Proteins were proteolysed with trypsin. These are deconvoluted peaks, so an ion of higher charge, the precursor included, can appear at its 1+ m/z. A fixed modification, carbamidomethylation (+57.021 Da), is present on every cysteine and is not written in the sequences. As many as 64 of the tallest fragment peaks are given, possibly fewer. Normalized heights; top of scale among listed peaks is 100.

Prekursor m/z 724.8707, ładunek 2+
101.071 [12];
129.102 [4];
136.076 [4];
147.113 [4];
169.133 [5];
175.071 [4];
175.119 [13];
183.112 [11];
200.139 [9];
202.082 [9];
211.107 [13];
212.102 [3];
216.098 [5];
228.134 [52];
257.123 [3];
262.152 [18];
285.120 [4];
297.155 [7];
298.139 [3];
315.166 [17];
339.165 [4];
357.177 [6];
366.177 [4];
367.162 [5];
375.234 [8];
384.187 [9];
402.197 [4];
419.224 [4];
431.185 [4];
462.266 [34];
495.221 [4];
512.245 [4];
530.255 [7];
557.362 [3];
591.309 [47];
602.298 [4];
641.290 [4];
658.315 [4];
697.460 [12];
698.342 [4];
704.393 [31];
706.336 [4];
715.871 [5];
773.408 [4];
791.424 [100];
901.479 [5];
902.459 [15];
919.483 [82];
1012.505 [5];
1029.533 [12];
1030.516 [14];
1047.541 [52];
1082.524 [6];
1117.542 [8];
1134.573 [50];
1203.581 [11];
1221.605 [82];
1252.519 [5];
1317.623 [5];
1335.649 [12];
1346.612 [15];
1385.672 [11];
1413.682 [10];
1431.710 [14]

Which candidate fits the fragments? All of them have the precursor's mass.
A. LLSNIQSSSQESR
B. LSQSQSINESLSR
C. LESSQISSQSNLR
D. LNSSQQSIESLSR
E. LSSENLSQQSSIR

D.

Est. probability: 0.99
Assignments: y7 (791.424) | y11 (1221.605) | y8 (919.483) | b2 (228.134) | y9 (1047.541) | y10 (1134.573) | y5 (591.309) | y4 (462.266) | y6 (704.393) | y2 (262.152) | b3 (315.166) | y8-17 (902.459) | y9-17 (1030.516) | y1 (175.119) | b2-17 (211.107) | y12 (1335.649) | y9-18 (1029.533) | Imm-Q (101.071) | internal-NS (202.082) | a2 (200.139) | b4-18 (384.187) | y10-17 (1117.542) | y3 (375.234) | b3-18 (297.155) | b5 (530.255) | internal-SQ (216.098) | y8-18 (901.479) | precursor-18^2+ (715.871) | internal-SSQQ (431.185) | b5-18 (512.245) | b6 (658.315) | b4 (402.197) | internal-SS (175.071) | b6-17 (641.290) | y7-18 (773.408) | y11-18^2+ (602.298) | internal-QQ (257.123) | b3-17 (298.139)